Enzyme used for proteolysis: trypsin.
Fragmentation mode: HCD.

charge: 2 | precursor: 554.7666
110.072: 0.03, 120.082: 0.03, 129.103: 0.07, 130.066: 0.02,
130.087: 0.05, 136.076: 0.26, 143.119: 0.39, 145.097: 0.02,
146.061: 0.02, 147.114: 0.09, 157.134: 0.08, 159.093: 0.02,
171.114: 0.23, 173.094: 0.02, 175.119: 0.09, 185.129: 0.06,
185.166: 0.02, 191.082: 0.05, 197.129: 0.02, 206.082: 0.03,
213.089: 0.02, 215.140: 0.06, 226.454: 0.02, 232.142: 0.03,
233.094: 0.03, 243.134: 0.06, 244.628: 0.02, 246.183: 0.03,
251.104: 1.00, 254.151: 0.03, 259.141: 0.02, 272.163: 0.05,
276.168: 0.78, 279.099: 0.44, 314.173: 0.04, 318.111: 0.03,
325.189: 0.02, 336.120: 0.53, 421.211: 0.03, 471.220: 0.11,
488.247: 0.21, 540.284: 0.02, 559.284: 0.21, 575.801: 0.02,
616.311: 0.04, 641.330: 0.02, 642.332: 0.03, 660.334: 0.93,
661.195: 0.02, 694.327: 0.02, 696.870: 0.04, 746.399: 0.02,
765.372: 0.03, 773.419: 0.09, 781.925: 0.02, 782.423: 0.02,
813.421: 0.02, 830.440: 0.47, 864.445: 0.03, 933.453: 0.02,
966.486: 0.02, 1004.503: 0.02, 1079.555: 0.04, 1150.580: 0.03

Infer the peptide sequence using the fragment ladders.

Neutral precursor mass: 1107.519 Da, from m/z 554.7666 at charge 2+.

The y ions, taken from the C-terminus, build up from water plus a proton (19.018):
y1 175.119: +156.101 = R
y2 276.168: +101.049 = T
y4 488.247: +212.079 = tentatively D + P, order unknown
y5 559.284: +71.037 = A
y6 660.334: +101.050 = T
y7 773.419: +113.085 = L/I
y8 830.440: +57.021 = G
Intact peptide (MH+) less the final y ion: 278.09 = tentatively D + Y, or M + M(+15.99), order unknown

b series read N-terminus first; origin at a proton (1.007):
b2 279.099: +278.092 = tentatively D + Y, or F + M, or M + M(+15.99), order unknown
b3 336.120: +57.021 = G

The steps fix [gap 278.092]GLTA[gap 212.079]TR, where a mass stands for residues that they leave open. Leu and Ile weigh the same, so both are written L.

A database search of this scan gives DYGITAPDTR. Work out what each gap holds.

DY accounts for the 278.092 gap (calc. 278.090).
PD accounts for the 212.079 gap (calc. 212.080).
Whole peptide: calculated 1107.520 Da, measured 1107.519.

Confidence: 99%
Fragment matches: y1+ 175.119; y2+ 276.168; y4+ 488.247; y5+ 559.284; y6+ 660.334; y7+ 773.419; y8+ 830.440; b2+ 279.099; b3+ 336.120; y2-NH3+ 259.141; y4-NH3+ 471.220; b3-H2O+ 318.111; a2+ 251.104; int. GI-CO 143.119; int. TA-CO 145.097; int. GI 171.114; int. TA 173.094; int. IT-H2O 197.129; int. PD 213.089; int. IT 215.140; int. GIT-H2O 254.151; int. GIT 272.163; imm. Y 136.076